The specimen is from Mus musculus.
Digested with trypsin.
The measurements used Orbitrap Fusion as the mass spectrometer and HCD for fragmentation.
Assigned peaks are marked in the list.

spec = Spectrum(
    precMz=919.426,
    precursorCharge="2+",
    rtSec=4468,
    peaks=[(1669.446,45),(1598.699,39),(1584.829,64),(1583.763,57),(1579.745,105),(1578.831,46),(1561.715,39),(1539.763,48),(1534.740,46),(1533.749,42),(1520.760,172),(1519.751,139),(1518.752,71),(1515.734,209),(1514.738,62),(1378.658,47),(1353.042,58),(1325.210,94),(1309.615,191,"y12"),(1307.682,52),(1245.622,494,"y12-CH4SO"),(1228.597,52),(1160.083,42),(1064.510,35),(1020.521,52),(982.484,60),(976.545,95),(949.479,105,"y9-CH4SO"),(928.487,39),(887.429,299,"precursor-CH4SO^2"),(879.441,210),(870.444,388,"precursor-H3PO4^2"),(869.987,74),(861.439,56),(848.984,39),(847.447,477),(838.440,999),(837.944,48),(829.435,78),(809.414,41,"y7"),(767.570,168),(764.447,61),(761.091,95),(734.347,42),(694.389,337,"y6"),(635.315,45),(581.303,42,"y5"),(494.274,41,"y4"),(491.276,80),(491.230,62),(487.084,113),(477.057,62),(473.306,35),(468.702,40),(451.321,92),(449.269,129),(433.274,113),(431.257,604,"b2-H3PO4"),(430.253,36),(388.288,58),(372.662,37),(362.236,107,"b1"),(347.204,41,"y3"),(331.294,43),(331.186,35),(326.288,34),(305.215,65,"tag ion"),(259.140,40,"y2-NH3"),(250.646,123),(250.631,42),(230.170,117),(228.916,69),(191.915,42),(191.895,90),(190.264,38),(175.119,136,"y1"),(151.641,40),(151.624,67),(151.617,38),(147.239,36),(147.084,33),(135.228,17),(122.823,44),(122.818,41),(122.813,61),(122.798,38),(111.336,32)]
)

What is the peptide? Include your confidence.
{"[TMTpro]-GS[Phospho]PQAGM[Oxidation]DLSFATR": "99%"}

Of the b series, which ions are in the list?
b1.